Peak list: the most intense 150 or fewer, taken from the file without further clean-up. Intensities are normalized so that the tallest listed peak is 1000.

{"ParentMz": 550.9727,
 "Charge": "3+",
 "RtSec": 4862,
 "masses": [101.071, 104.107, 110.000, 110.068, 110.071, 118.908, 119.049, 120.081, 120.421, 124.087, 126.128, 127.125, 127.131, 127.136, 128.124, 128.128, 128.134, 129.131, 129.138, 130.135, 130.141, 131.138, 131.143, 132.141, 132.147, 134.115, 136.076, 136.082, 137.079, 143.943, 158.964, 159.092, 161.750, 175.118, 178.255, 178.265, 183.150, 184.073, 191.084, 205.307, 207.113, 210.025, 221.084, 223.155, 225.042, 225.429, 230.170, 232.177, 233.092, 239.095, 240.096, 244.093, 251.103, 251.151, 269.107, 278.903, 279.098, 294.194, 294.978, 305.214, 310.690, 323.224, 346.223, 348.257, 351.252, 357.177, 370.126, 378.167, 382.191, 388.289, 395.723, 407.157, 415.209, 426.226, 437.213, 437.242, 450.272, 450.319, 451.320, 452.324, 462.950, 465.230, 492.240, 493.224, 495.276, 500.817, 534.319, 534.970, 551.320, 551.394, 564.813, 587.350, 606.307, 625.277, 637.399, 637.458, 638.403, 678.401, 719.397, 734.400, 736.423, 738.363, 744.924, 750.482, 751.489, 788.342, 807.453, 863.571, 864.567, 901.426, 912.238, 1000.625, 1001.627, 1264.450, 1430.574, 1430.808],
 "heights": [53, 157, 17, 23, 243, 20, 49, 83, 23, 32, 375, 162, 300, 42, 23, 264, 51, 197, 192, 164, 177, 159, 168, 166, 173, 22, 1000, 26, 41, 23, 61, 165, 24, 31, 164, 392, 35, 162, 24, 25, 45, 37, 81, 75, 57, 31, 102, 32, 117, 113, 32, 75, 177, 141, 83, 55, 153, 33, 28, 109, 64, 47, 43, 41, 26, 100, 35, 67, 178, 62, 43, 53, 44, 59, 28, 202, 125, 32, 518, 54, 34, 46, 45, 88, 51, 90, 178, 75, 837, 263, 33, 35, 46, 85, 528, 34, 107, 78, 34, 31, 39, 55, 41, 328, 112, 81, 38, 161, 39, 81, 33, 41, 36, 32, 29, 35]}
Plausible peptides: {"YDQLMHLLWK[+304.2071]": "99%"}
Mass error: +2.3 ppm | Share of listed intensity explained: 60% | Bond coverage: 7 of 9 | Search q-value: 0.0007 | Precursor neutral mass: 1649.896 Da | Residues whose order the peaks leave open: Y1-D2, L4-M5
Fragment ions: 101.071 Q immonium, 110.071 H immonium, 126.128 tag reporter, 127.125 tag reporter, 127.131 tag reporter, 127.136 tag reporter, 128.124 tag reporter, 128.128 tag reporter, 128.134 tag reporter, 129.131 tag reporter, 129.138 tag reporter, 130.135 tag reporter, 130.141 tag reporter, 131.138 tag reporter, 131.143 tag reporter, 132.141 tag reporter, 132.147 tag reporter, 136.076 Y immonium, 137.079 Y immonium iso1, 159.092 W immonium, 223.155 int HL-28, 244.093 int DQ, 251.103 a2, 251.151 int HL, 269.107 int MH, 279.098 b2, 305.214 cleaved tag, 310.690 y2-17^2, 357.177 int DQL, 382.191 int LMH, 407.157 b3, 451.320 y1, 452.324 y1 iso1, 495.276 int LMHL, 500.817 y5^2, 637.399 y2, 638.403 y2 iso1, 678.401 y8-17^2, 750.482 y3, 751.489 y3 iso1, 788.342 b6, 863.571 y4, 864.567 y4 iso1, 901.426 b7, 1000.625 y5, 1001.627 y5 iso1

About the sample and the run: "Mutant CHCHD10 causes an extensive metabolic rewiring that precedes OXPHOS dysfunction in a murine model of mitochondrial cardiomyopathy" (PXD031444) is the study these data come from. The specimen is from Mus musculus. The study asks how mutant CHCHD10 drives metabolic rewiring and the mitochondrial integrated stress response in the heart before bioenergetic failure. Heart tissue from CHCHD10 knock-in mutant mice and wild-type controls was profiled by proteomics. Sample details: material: heart. Proteins were proteolysed with trypsin. Fragmentation was carried out by HCD, with Orbitrap Fusion Lumos as the instrument.